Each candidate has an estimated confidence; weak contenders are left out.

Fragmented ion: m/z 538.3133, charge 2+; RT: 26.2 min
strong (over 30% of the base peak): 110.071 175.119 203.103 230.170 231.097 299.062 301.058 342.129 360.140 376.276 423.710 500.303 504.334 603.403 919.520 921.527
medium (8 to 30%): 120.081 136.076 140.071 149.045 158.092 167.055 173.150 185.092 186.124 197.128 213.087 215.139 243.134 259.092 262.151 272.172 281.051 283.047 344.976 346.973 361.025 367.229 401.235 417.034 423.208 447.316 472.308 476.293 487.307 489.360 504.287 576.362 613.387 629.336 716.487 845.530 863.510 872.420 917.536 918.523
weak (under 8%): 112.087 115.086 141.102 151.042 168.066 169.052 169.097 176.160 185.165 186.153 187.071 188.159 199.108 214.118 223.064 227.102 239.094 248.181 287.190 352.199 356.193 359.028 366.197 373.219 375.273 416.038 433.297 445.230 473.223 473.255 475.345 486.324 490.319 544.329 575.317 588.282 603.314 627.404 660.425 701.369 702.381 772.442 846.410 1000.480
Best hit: TEEIVQK[+229.1629] (prob. 98%)
Mods: a TMT 6/10/11-plex tag on K7
Elemental formula: C44[13C]4H83N10[15N]O16
Calculated mass: 1074.6124 Da
Mass error: -0.3 ppm
Share of listed intensity explained: 39%
Cleavages seen: 5 of 6
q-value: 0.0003
Precursor neutral mass: 1074.612 Da
Labelled peaks: {"203.103": "a2+", "213.087": "b2-H2O+", "230.170": "intact tag", "231.097": "b2+", "342.129": "b3-H2O+", "360.140": "b3+", "376.276": "y1+", "445.230": "a4+", "473.223": "b4+", "486.324": "y2-H2O+", "487.307": "y2-NH3+", "504.334": "y2+", "603.403": "y3+", "716.487": "y4+", "845.530": "y5+"}

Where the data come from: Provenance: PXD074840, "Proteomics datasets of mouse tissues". The material is from Mus musculus. Tissue-resolved proteome and N-glycoproteome atlas of adult male and female C57BL/6N mice across many tissues. Each tissue was analysed as a TMT 11-plex set of five males and five females plus a pooled reference. Recorded for this sample: strain: C57BL/6N; sex: male and female mixed in TMT set. The proteins had been digested by trypsin. Fragment spectra were generated by HCD and measured on Orbitrap Exploris 240.